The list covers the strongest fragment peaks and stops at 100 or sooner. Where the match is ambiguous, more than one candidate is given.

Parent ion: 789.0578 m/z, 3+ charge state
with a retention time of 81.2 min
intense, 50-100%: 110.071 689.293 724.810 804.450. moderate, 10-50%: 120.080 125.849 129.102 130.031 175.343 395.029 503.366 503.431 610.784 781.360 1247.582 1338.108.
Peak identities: 804.450 = y7, 689.293 = b12²⁺, 724.810 = b13²⁺, 781.360 = b14²⁺, 129.102 = y1-H2O, 110.071 = immonium H, 120.080 = immonium F
Leading candidate: KGETFSC[+71.0371]MVGHEALPLAFTQK - 0.30

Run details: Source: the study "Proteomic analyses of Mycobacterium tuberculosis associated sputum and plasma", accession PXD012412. Organisms in this study: Mycobacterium tuberculosis and Homo sapiens. Sample details: extract: FASP tryptic digest. The peptides come from proteins digested with trypsin. Acquired on Q Exactive with HCD.